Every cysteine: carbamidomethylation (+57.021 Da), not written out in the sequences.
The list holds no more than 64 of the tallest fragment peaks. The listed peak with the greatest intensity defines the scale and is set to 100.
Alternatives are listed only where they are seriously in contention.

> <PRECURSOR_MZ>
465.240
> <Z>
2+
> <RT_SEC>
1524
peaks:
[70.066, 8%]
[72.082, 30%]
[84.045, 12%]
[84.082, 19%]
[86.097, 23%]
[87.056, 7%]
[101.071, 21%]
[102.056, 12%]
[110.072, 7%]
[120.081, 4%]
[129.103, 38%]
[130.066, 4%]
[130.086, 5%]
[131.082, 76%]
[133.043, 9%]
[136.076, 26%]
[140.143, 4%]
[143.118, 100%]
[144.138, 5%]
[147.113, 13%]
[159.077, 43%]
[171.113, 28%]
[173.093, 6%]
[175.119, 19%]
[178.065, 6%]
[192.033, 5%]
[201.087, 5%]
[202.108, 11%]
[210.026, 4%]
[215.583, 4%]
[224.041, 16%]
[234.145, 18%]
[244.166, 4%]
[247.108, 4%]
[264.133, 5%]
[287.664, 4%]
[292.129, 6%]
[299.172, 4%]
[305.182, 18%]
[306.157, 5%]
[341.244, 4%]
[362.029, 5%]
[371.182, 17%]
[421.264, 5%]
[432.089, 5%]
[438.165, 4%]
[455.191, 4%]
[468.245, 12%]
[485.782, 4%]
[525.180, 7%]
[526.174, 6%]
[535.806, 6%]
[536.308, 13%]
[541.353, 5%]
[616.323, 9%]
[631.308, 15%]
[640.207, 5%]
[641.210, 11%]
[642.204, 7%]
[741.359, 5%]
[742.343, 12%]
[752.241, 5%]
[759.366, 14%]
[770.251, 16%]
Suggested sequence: AVQYYASK 0.99
Modifications: none
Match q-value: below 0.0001
Protein: Imm downregulated 15 (Esi_0008_0225, D7G761)
Position in protein: 273-280
Species: Ectocarpus siliculosus
Stretches of unproven order: A1-V2
Identified fragments: {"a2": 143.118, "y1-H2O": 129.103, "imm(V)": 72.082, "b2": 171.113, "imm(Y)": 136.076, "imm(Q)": 101.071, "imm(K-NH3)": 84.082, "y2": 234.145, "y3": 305.182, "y6-H2O++": 371.182, "y5": 631.308, "y6": 759.366, "y1": 147.113, "y6-NH3": 742.343, "imm(Q-NH3)": 84.045, "y4": 468.245, "y6-H2O": 741.359, "y1-NH3": 130.086, "b3": 299.172, "internal QYY": 455.191}

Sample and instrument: Source species: Ectocarpus siliculosus. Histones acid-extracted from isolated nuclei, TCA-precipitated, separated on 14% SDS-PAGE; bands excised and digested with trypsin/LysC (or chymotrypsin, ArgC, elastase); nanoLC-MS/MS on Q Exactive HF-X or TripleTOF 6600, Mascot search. Protein digestion was performed with trypsin. Spectra from Q Exactive HF-X, fragmentation method HCD.